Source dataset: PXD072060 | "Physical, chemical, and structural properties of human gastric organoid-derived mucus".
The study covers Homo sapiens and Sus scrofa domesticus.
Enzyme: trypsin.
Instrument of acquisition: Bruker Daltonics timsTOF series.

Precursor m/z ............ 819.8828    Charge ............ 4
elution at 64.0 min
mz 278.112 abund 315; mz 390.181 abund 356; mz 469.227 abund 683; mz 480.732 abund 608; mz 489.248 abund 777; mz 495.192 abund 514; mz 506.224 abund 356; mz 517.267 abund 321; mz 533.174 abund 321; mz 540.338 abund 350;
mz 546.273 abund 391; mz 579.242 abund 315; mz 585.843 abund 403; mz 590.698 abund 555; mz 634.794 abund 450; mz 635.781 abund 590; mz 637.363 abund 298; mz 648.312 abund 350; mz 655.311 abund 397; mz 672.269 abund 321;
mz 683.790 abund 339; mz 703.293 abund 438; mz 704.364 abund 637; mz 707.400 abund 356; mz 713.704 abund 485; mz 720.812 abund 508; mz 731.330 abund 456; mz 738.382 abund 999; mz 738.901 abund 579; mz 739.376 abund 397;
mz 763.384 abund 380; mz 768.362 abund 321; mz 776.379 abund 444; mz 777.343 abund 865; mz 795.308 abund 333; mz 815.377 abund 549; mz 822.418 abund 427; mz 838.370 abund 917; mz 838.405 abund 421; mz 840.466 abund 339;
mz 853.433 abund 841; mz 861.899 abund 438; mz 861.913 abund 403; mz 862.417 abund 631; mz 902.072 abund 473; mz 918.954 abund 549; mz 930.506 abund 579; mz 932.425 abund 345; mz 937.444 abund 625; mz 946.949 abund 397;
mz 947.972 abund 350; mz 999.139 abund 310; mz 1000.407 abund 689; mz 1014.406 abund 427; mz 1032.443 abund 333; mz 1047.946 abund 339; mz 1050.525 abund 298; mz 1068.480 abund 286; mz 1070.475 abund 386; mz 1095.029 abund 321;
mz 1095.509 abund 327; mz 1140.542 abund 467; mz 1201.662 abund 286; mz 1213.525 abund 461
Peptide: VLVDNYFC[Carbamidomethyl]GAEDGLSC[Carbamidomethyl]PQSIIVEYQQDR selected as M+1
P(correct): 90%
Molecular formula: C141H215N37O49S2
Backbone bonds with an ion: 9 of 27
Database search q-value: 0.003
Source protein: Gastric mucin (MUC5AC, O97867)
What each peak is:
* 546.273 = y(4)
* 838.370 = y(6)
* 937.444 = y(7)
* 469.227 = y(7)^2+
* 1050.525 = y(8)
* 738.382 = y(12)^2+
* 861.913 = y(14)^2+
* 946.949 = y(16)^2+
* 704.364 = b(6)
* 1068.480 = b(9)
* 1095.509 = y(19)-H2O^2+
* 815.377 = precursor-NH3^4+
* 862.417 = y(14)^2+ M+1